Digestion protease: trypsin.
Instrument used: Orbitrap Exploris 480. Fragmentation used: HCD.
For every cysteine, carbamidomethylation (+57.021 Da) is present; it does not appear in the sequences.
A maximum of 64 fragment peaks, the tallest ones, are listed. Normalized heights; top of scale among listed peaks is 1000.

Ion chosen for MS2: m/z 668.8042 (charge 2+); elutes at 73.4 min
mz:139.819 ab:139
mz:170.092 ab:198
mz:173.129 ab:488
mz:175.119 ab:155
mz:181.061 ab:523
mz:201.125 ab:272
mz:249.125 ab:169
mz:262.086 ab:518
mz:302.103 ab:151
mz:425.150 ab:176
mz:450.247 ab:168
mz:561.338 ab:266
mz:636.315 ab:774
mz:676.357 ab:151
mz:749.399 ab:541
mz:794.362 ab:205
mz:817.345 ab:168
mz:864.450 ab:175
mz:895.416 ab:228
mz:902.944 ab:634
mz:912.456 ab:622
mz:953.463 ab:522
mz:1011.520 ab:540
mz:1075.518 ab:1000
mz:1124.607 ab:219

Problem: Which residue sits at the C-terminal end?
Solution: Arginine, written R.

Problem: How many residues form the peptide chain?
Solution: Number of residues: 10.

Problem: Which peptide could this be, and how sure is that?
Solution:
  NM[Oxidation]YYLGEFQR	0.99

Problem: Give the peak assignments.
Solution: y1+ = 175.119; b2+ = 262.086; b3+ = 425.150; y3+ = 450.247; y5+ = 636.315; y6+ = 749.399; y7-NH3+ = 895.416; y7+ = 912.456; y8+ = 1075.518

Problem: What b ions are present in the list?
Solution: b2 and b3.

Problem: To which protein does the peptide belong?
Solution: Coatomer subunit epsilon (RvY_08186-1, A0A1D1VE59, Ramazzottius varieornatus), residues 16 to 25.